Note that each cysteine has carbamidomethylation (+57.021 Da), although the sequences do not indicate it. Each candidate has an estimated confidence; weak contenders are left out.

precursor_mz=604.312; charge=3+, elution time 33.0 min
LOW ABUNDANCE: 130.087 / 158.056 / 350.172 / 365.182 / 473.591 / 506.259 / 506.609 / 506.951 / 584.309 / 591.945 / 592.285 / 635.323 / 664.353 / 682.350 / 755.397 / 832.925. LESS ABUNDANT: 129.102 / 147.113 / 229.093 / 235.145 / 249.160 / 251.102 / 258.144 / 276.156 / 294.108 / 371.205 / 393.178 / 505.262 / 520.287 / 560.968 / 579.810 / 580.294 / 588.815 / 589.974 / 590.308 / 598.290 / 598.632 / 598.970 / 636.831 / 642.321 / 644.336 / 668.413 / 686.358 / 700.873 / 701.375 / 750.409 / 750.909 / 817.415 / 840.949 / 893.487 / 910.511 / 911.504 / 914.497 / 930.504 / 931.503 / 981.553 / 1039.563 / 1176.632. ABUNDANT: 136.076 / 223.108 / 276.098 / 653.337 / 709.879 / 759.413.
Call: [Carbamyl]-SYVLEHQRIHTQEK - 0.99
Mods: carbamylation on the N-terminus
Monoisotopic mass: 1809.9122 Da
Order taken from the database: T11-Q12
Annotation: 129.102: y(1)-H2O, 130.087: y(1)-NH3, 136.076: imm. Y, 147.113: y(1), 258.144: y(2)-H2O, 276.098: b(2)-H2O, 276.156: y(2), 294.108: b(2), 365.182: a(3), 393.178: b(3), 473.591: y(11)+++, 505.262: y(4), 506.259: b(4), 506.609: y(12)+++, 520.287: y(8)++, 560.968: y(13)+++, 579.810: y(9)-H2O++, 588.815: y(9)++, 598.632: precursor-NH3+++, 598.970: precursor-NH3+++ isotope, 642.321: y(5), 644.336: y(10)-H2O++, 653.337: y(10)++, 700.873: y(11)-H2O++, 709.879: y(11)++, 750.409: y(12)-H2O++, 750.909: y(12)-NH3++, 755.397: y(6), 759.413: y(12)++, 840.949: y(13)++, 893.487: y(7)-H2O, 911.504: y(7), 1039.563: y(8), 1176.632: y(9)

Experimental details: organism=Homo sapiens. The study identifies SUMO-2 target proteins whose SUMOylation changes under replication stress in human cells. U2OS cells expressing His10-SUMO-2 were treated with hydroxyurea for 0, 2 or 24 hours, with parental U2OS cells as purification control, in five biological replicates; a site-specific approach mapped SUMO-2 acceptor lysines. Sample details: strain: U2OS; treatment: hydroxyurea; time: 2 h; extract: His10-SUMO-2 conjugate purification (denaturing). The proteins were cleaved with trypsin. Fragmentation = HCD.